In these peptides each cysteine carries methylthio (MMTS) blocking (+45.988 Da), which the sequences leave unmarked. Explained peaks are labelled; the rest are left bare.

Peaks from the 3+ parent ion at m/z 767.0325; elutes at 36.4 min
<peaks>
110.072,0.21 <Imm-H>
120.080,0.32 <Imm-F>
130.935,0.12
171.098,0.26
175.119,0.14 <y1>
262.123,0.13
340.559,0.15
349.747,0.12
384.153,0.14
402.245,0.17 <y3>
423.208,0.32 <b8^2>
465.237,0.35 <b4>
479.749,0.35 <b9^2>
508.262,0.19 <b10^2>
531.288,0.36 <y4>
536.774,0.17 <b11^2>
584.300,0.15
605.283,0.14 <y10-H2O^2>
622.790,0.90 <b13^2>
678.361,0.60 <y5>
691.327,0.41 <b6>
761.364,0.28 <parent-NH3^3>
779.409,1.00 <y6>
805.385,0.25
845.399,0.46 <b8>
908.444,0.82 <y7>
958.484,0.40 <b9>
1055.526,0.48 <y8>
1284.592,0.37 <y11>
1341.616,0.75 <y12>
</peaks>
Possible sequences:
1) NGHRPEPGLGGGDFETFENLR, probability 99%
PTMs: none
Calculated mass: 2298.0778 Da
Bond coverage: 13 of 20
Taxon: Homo sapiens
Measured neutral mass: 2298.076 Da
Specificity: one end was not made by the enzyme
Order not shown by the fragments: N1-R4, P5-E6, P7-G8, G12-D13, N19-L20

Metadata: Sample species: Homo sapiens. Lectin (MGL, WFL, VVL) pull-down from amniotic fluid; TCEP reduction, MMTS alkylation, trypsin digestion; Evosep One with PepSep C18 column (44 or 88 min gradient); Orbitrap Exploris 480, positive mode, DDA top 40, HCD. Sample details: material: amniotic fluid. Protease: trypsin. The instrument was Orbitrap Exploris 480.